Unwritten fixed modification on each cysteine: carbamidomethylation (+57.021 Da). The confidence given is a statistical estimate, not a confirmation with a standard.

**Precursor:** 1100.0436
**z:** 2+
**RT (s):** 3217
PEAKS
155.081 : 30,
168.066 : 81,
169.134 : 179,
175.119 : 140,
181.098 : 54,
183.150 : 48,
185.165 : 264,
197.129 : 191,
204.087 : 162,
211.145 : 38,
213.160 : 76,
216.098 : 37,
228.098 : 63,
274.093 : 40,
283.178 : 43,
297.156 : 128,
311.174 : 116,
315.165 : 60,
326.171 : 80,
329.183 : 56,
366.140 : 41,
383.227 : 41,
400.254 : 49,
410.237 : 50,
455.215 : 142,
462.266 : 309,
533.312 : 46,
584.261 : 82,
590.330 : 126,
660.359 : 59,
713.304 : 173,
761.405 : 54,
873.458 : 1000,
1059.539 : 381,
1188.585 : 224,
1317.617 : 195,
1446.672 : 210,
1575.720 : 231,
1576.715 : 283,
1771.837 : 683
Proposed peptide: IVGGTPVEEEEWPWQSSLR (0.99)
Molecular formula: C99H147N25O32
Precursor mass error: +3.7 ppm
Bonds covered: 11 of 18
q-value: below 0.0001
Protein: Transmembrane protease serine 11E (Tmprss11e, Q5S248)
Residues: 192-210
Neutral mass: 2198.073 Da
Peak assignments: [(169.13, "internal PV-CO"), (175.12, "y1"), (185.17, "a2"), (197.13, "internal PV"), (213.16, "b2"), (216.10, "internal QS"), (315.17, "internal VGGT"), (326.17, "internal PVE"), (410.24, "b5-H2O"), (455.22, "internal PVEE"), (462.27, "y4"), (584.26, "internal PVEEE"), (590.33, "y5"), (713.30, "internal PVEEEE"), (873.46, "y7"), (1059.54, "y8"), (1188.59, "y9"), (1317.62, "y10"), (1446.67, "y11"), (1575.72, "y12"), (1576.72, "y12+i"), (1771.84, "y14")]

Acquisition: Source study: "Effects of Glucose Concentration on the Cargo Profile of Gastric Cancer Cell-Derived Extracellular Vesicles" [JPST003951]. Sample from Mus musculus. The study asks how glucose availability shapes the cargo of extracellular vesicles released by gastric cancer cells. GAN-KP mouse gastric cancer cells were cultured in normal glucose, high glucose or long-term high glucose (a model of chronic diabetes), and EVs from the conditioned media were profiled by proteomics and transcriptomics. The sample: strain: GAN-KP gastric cancer cells; material: extracellular vesicles from conditioned medium. Digestion was done with trypsin. Measured on Q Exactive.